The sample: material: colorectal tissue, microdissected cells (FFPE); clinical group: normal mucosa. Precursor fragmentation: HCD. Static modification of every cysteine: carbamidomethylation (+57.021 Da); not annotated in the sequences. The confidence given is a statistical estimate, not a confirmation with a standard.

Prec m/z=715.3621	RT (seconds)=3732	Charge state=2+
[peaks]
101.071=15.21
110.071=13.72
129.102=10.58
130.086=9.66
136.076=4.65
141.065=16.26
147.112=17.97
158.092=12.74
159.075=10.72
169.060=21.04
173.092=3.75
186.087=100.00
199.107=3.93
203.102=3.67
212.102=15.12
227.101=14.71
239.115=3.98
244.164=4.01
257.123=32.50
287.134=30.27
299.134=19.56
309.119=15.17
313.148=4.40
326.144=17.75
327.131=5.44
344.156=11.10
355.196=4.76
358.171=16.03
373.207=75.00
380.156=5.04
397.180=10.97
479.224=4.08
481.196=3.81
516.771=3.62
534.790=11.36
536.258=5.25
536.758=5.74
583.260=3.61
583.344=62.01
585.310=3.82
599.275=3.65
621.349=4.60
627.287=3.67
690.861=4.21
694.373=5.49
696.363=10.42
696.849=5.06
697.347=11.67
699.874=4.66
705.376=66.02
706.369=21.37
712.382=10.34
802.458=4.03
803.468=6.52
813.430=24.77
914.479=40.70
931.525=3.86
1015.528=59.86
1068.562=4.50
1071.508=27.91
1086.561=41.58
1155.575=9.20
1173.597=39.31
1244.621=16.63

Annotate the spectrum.
y1 = 147.112, y3 = 373.207, y5 = 583.344, y6 = 712.382, y7 = 813.430, y8 = 914.479, y9 = 1015.528, y10 = 1086.561, y11 = 1173.597, b2 = 186.087, b3 = 257.123, b4 = 344.156, y1-18 = 129.102, y1-17 = 130.086, y3-18 = 355.196, y6-18 = 694.373, y10-18 = 1068.562, y11-18 = 1155.575, b2-17 = 169.060, b3-18 = 239.115, b4-18 = 326.144, b4-17 = 327.131, b5-18 = 397.180, b7-18 = 599.275, a2 = 158.092, int. AS-18 = 141.065, int. AS = 159.075, int. AT = 173.092, int. EP-28 = 199.107, int. TT = 203.102, int. EP = 227.101

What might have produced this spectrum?
ANASATTTEPLPEK, 0.99

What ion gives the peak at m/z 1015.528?
m/z 1015.528 corresponds to y9, i.e. the last 9 residues (TTTEPLPEK), charge 1+.

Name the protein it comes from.
Tumor protein D52 (TPD52, P55327), residues 206 to 219.

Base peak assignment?
m/z 186.087 is b2: the first 2 residues (AN), charge 1+.

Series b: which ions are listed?
b2, b3 and b4.